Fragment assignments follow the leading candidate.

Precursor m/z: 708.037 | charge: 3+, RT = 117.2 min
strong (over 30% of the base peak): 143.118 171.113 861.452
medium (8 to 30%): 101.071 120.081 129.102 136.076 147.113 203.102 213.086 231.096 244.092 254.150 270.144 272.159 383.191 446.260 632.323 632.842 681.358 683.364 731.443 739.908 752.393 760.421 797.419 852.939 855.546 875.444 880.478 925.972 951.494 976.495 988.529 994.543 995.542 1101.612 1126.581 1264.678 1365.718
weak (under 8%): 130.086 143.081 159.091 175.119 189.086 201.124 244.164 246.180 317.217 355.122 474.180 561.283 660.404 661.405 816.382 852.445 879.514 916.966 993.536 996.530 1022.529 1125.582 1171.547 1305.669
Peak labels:
m/z 101.071: Q immonium
m/z 129.102: y1-H2O
m/z 130.086: y1-NH3
m/z 136.076: Y immonium
m/z 143.118: a2
m/z 147.113: y1
m/z 171.113: b2
m/z 203.102: int(TE-CO)
m/z 213.086: int(TE-H2O)
m/z 231.096: int(TE)
m/z 244.092: int(QD)
m/z 244.164: a3
m/z 246.180: y2
m/z 254.150: b3-H2O
m/z 272.159: b3
m/z 317.217: y3
m/z 383.191: b4-H2O
m/z 446.260: y4
m/z 474.180: int(TEQD)
m/z 561.283: y5
m/z 632.323: y6
m/z 632.842: y11²⁺
m/z 683.364: y12²⁺
m/z 739.908: y13²⁺
m/z 760.421: y7
m/z 797.419: y14²⁺
m/z 852.445: y15-H2O²⁺
m/z 852.939: y15-NH3²⁺
m/z 861.452: y15²⁺
m/z 875.444: y8
m/z 916.966: y16-H2O²⁺
m/z 925.972: y16²⁺
m/z 976.495: y17²⁺
m/z 988.529: y9
m/z 1101.612: y10
m/z 1264.678: y11
m/z 1365.718: y12
Candidate peptides:
#1 GLTEQDITYLLDKADEAVK, 0.99
Molecular formula: C93H152N22O34
Calculated mass: 2121.0841 Da
Share of listed intensity explained: 73%
Backbone bonds with an ion: 17 of 18
Residues the ladder does not order: G1-L2
Another precursor seems to contribute: AADNAPYLPWAAQATLEYR (3+, m/z 707.69): b2 143.081, y1 175.119, y5 681.358, y6 752.393, b8 816.382, y9 1022.529

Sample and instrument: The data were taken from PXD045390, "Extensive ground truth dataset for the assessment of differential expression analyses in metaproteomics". Cleaved with trypsin. Mass spectrometer: Orbitrap Exploris 480. Fragmentation method: HCD.